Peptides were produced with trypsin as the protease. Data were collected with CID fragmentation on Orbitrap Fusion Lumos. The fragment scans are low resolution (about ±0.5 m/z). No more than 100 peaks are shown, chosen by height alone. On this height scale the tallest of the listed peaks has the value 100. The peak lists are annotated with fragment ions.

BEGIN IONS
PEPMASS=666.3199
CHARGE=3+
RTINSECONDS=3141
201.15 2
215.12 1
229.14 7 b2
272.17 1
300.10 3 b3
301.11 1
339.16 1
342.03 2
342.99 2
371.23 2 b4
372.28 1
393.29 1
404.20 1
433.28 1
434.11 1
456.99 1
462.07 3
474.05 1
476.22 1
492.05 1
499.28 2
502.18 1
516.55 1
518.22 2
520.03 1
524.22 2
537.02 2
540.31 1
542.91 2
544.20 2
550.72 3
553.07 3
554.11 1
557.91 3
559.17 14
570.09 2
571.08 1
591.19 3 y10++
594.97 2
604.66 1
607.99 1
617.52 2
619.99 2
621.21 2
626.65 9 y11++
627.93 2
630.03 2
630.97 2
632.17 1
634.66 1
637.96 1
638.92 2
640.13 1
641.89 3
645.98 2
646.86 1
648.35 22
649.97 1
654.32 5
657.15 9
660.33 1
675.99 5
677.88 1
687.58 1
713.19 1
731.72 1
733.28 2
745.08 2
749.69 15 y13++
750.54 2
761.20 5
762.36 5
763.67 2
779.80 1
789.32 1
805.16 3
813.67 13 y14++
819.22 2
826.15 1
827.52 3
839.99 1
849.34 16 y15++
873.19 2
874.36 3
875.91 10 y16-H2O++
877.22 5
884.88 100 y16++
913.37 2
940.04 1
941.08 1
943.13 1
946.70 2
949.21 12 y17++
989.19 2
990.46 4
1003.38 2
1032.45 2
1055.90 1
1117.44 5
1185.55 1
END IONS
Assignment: VEAAQFVATHDGEVC(nem)PAK - 99%
Mods: N-ethylmaleimide on C15; Chemical formula: C87H133N23O29S; Calculated monoisotopic mass: 1995.9360 Da; Error: +0.9 ppm; Bonds covered: 7 of 17; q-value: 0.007; Observed mass: 1995.938 Da; Order taken from the database: F6-V7, T9-K18